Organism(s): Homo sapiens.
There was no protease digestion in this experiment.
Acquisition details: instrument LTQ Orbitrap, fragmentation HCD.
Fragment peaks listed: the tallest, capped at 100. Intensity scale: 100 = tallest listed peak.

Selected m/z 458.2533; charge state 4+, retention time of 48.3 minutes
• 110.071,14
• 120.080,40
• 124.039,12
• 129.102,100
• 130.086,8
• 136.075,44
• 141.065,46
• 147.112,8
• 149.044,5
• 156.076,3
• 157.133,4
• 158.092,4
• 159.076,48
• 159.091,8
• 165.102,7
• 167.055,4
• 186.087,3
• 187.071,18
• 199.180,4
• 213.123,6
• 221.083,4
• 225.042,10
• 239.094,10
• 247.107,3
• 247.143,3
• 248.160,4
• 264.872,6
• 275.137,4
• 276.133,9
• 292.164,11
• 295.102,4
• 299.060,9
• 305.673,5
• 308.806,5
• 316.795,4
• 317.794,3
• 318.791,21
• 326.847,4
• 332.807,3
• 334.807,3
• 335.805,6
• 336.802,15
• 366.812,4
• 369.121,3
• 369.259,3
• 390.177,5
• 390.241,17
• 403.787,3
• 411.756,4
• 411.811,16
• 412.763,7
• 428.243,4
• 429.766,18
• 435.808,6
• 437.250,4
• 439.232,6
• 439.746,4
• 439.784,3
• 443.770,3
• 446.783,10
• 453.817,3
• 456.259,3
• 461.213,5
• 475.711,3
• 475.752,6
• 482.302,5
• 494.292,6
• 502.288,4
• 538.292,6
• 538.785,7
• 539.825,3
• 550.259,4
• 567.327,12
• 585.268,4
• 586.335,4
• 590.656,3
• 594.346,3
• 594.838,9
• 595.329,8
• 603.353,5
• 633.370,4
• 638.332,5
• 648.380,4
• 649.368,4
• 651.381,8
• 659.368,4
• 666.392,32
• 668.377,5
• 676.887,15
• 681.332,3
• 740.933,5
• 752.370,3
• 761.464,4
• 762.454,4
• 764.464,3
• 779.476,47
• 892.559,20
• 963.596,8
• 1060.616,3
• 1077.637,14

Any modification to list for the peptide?
No.

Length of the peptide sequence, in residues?
15 residues long.

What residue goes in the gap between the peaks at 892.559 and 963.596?
The gap amounts to 71.037; the matching residue is alanine (A) at residue mass 71.037.

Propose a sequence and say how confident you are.
GEYKFQNALLVRYTK
How sure: almost certain
Other possibilities: none close

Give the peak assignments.
120.080 is imm. F, 129.102 is y1-H2O, 130.086 is y1-NH3, 136.075 is imm. Y, 147.112 is y1, 158.092 is internal-NA-CO, 159.076 is a2, 186.087 is internal-NA, 187.071 is b2, 248.160 is y2, 276.133 is internal-FQ, 292.164 is internal-YK, 369.259 is internal-LVR, 390.177 is internal-FQN, 390.241 is y6²⁺, 439.232 is internal-YKF, 446.783 is y7²⁺, 461.213 is b8-NH3²⁺, 482.302 is y8²⁺, 494.292 is y12³⁺, 567.327 is y4, 594.346 is y10-H2O²⁺, 594.838 is y10-NH3²⁺, 603.353 is y10²⁺, 648.380 is y5-H2O, 649.368 is y5-NH3, 666.392 is y5, 668.377 is y11-NH3²⁺, 676.887 is y11²⁺, 740.933 is y12²⁺, 761.464 is y6-H2O, 762.454 is y6-NH3, 779.476 is y6, 892.559 is y7, 963.596 is y8, 1060.616 is y9-NH3, 1077.637 is y9

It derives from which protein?
Albumin (ALB, P02768), residues 423 to 437.